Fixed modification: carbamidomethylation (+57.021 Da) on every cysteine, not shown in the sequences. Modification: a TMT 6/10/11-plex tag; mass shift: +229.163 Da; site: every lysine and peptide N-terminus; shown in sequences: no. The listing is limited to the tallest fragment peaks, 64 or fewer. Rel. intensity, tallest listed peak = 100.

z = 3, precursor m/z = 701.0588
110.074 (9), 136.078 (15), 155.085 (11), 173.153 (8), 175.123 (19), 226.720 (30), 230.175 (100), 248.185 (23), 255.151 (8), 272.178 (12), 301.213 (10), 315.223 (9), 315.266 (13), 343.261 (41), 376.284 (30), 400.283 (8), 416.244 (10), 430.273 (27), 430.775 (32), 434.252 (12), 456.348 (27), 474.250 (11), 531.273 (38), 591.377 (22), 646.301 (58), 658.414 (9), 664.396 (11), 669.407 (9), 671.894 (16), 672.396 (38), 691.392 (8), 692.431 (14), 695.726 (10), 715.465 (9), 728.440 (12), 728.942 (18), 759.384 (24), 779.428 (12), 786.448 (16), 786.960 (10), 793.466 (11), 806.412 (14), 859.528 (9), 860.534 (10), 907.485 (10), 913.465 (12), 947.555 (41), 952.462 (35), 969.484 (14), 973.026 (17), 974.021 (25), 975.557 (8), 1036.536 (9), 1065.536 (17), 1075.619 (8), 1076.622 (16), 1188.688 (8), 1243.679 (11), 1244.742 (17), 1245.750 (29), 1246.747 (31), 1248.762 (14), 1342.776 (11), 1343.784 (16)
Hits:
1. GEN(deam)DLPGLTDTEKPR	firm
Mods: deamidation on N3
Error: +21.0 ppm
Bond coverage: 10 of 14
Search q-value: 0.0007
Order not fixed by the main ion series: G1-E2, P6-G7, T9-D10, T11-E12
Marked peaks: y1 (175.12); y2 (272.18); y3 2+ (315.22); y5 (859.53); y5 2+ (430.27); y7 (1075.62); y8 (1188.69); y10 (1342.78); y10 2+ (671.89); y11 2+ (728.44); b2 (416.24); b3 (531.27); b4 (646.30); b5 (759.38); b7 (913.47); y2-NH3 (255.15); whole tag (230.18); y11 2+ isotope (728.94); y5 isotope (860.53); y10 isotope (1343.78)

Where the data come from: The sample analysed here came from Arabidopsis thaliana. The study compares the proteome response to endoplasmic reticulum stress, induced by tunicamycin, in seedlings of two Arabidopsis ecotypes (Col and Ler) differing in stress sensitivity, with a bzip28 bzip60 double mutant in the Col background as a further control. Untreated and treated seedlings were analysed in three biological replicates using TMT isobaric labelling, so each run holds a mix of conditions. Sample details: material: whole seedlings. The sample was digested using trypsin. Acquisition details: instrument Q Exactive, fragmentation HCD.